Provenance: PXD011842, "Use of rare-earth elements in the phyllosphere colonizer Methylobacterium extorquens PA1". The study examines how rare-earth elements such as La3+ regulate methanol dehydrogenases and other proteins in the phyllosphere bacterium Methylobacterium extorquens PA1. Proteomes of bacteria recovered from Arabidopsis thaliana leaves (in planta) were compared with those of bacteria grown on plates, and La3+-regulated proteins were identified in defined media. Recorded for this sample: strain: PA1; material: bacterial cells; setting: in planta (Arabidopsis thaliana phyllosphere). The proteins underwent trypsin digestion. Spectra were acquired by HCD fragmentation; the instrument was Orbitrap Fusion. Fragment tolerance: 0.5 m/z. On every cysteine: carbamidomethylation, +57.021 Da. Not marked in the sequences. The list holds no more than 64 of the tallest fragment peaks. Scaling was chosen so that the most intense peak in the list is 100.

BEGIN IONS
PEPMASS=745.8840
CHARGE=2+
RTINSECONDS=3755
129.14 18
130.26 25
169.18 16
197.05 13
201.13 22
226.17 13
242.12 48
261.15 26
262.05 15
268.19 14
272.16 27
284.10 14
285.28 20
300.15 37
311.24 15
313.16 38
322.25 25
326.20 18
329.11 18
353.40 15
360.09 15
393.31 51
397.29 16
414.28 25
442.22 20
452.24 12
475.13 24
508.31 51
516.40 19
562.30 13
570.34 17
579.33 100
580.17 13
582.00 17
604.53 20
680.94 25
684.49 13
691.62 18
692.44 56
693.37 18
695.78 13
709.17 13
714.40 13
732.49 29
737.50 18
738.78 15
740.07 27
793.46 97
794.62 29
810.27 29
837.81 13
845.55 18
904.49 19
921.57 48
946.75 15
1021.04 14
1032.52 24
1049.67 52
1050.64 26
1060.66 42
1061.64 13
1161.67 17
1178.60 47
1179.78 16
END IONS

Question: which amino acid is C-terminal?
Arginine (R).

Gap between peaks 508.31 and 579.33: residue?
Observed difference: 71.02. Matching residue: alanine (A). Residue mass: 71.04.

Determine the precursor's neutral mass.
First m/z − 1.00728, then × 2: 1489.753 Da.

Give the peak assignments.
y5 at 579.33, y7 at 793.46, y6 at 692.44, y9 at 1049.67, y4 at 508.31, y3 at 393.31, b3 at 242.12, y8 at 921.57, y10 at 1178.60, b4 at 313.16, y7 M+1 at 794.62, y9 M+1 at 1050.64, a5 at 414.28, y2 at 322.25, y9-NH3 at 1032.52, b5 at 442.22, a4 at 285.28, y8-NH3 at 904.49, y6 M+1 at 693.37, b2 at 129.14, b6 at 570.34, y10 M+1 at 1179.78, y7++ at 397.29, y5 M+1 at 580.17, y5-NH3 at 562.30

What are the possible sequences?
  AGLAEQQTIADAFR: 0.99

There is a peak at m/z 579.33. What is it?
The identity of the m/z 579.33 peak is y5: the last 5 residues (ADAFR), charge 1+.

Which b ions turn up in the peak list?
b2, b3, b4, b5 and b6.

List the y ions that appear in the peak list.
y2, y3, y4, y5, y6, y7, y8, y9 and y10.

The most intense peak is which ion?
The ion y5 gives the peak at m/z 579.33; it corresponds to the last 5 residues (ADAFR), charge 1+.